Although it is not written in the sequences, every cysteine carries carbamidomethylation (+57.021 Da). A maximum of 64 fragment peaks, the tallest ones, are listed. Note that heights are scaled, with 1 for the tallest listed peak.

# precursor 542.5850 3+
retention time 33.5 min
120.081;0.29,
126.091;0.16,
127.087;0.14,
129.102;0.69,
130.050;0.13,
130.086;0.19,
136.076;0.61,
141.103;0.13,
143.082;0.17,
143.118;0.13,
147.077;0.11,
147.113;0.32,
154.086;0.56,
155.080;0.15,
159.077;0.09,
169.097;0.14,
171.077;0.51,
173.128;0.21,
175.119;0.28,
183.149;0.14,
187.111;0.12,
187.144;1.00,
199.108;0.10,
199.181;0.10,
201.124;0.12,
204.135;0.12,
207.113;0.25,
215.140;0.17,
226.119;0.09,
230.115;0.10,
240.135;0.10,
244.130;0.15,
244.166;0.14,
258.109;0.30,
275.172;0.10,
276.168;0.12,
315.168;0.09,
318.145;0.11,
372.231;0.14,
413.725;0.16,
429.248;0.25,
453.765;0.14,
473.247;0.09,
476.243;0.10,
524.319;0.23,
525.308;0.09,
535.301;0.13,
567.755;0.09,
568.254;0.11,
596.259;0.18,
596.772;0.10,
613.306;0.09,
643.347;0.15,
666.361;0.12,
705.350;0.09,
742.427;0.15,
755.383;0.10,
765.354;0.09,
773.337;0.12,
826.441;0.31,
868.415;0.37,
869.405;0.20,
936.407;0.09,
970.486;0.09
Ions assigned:
y1 +R	175.119
y2 +T	276.168
y4 +AE	476.243
y5 +H	613.306
y6 +C	773.337
y7 +Y	936.407
y9^2 +PT	567.755
y4-NH3^2	230.115
b3-H2O	318.145
a2	207.113
Y immonium	136.076
y9^2 13C	568.254
First choice: AYTVGPTYCHAETR (confidence 99%)
PTMs: only the fixed ones
Molecular formula: C70H104N20O23S
Calculated monoisotopic mass: 1624.7304 Da
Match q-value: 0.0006
Protein: Inositol hexakisphosphate and diphosphoinositol-pentakisphosphate kinase (VIP1, A0ABP0DXB1)

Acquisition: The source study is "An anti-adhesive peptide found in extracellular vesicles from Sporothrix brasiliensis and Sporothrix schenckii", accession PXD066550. The sample material stems from Sporothrix sp. Digestion enzyme: trypsin. Setup: Orbitrap Exploris 480, HCD.